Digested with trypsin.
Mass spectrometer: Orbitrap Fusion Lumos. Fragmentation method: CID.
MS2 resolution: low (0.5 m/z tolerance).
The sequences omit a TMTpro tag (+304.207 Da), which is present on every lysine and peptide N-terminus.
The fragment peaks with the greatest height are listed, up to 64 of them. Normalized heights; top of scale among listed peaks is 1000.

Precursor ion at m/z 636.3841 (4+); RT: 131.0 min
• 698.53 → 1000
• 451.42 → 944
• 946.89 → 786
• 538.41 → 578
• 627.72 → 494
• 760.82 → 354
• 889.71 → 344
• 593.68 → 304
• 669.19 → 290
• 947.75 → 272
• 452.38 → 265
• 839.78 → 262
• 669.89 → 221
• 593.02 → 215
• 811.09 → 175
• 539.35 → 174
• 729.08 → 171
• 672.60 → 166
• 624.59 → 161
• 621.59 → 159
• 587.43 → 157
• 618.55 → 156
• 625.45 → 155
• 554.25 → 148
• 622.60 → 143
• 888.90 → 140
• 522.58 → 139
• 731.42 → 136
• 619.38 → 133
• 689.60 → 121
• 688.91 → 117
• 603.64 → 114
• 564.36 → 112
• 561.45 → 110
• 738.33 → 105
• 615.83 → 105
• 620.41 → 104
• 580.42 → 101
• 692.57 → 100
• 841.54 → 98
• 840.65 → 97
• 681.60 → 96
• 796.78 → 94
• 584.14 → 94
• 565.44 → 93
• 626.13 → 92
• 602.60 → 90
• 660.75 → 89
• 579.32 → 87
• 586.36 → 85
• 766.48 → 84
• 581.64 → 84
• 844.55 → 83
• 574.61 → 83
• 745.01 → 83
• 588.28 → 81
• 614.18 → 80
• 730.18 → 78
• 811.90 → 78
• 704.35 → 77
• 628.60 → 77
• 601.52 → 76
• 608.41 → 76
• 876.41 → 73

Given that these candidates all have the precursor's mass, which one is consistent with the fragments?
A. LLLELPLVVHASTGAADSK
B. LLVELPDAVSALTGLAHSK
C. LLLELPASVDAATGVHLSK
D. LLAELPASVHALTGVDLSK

LLAELPASVHALTGVDLSK, candidate D. In terms of matched b and y ions, the counts are 3 for A, 5 for B, 4 for C and 13 for D.

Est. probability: 0.99
Labelled peaks:
- y1, 451.42
- y1 isotope, 452.38
- y2, 538.41
- y2 isotope, 539.35
- b11++, 704.35
- b4, 731.42
- b12++, 760.82
- y4, 766.48
- b13++, 811.09
- b14++, 839.78
- b5, 844.55
- b16++, 946.89